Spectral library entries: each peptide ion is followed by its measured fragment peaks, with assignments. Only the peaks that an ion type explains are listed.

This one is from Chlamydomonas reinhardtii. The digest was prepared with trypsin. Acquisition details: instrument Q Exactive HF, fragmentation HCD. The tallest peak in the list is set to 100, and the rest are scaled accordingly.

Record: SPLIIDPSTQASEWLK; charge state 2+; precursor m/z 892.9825
129.102=13 = y_1-H2O
130.086=8 = y_1-NH3
147.113=7 = y_1
157.097=46 = a_2
159.092=16 = imm(W)
183.149=17 = int(PL-CO)
185.092=74 = b_2
199.181=14 = int(LI-CO)
211.144=26 = int(PL)
227.176=5 = int(LI)
260.197=7 = y_2
280.165=20 = b_3-H2O
298.176=100 = b_3
324.229=8 = int(PLI)
383.265=16 = a_4
403.162=7 = int(SEW)
411.261=16 = b_4
414.200=8 = int(PSTQ)
446.277=9 = y_3
485.236=6 = int(PSTQA)
662.352=10 = y_5
1146.569=16 = y_10
Certainty: almost certain, 99%

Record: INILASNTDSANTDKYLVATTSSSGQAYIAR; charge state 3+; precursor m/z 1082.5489
227.175=5 = int(IL)
228.134=100 = b_2
246.156=7 = y_2
277.155=3 = int(YL)
298.213=2 = int(ILA)
313.222=3 = a_3
324.192=3 = b_3-NH3
341.218=36 = b_3
359.240=4 = y_3
412.256=9 = int(NILA)
418.157=2 = int(SNTD)
522.303=5 = y_4
593.339=5 = y_5
778.421=8 = y_7
865.455=8 = y_8
952.485=11 = y_9
1039.515=16 = y_10
1140.564=14 = y_11
1241.612=20 = y_12
1312.648=33 = y_13
1393.701=2 = y_14-H2O
1411.717=21 = y_14
1524.805=14 = y_15
1687.866=12 = y_16
1815.956=4 = y_17
1930.998=3 = y_18
2032.048=2 = y_19
Certainty: almost certain, 98%

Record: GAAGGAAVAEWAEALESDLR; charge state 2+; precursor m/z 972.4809
159.091=17 = imm(W)
175.119=68 = y_1
186.087=21 = int(AGG)
200.103=19 = b_3
242.150=17 = int(AAV)
257.122=18 = b_4
288.202=100 = y_2
300.156=16 = int(VAE)
490.263=17 = y_4
803.427=17 = y_7
1003.505=19 = y_9
1189.589=30 = y_10
1318.623=19 = y_11
1389.669=47 = y_12
1488.740=19 = y_13
Certainty: almost certain, 99%